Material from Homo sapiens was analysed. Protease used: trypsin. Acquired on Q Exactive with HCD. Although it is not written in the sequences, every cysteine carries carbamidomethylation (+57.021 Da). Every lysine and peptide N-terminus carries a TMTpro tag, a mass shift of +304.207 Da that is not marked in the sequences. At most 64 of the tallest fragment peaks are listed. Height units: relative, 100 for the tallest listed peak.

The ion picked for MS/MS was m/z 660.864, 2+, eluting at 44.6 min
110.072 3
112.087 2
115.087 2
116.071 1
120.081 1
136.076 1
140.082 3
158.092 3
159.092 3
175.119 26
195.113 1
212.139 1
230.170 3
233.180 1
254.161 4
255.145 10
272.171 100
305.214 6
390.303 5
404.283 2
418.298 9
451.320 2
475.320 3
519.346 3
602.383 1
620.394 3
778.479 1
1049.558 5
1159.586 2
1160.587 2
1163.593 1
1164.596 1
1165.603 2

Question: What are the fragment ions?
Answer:
y1 +R 175.119
y2 +P 272.171
b1 +I 418.298
b2 +T 519.346
b3 +T 620.394
b6 +WQD 1049.558
y1-NH3 158.092
y2-H2O 254.161
y2-NH3 255.145
b3-H2O 602.383
a1 390.303
R-NH3 immonium 112.087
W immonium 159.092
whole tag 305.214

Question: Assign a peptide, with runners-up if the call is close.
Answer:
* ITTWQDPR: secure

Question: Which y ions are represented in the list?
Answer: y1 and y2.

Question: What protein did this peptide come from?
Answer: WW domain-containing transcription regulator protein 1 (WWTR1, Q9GZV5), residues 149 to 156.

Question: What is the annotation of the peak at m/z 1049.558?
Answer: The peak at m/z 1049.558 belongs to b6, i.e. the first 6 residues (ITTWQD), charge 1+.

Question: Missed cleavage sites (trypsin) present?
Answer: The peptide contains none.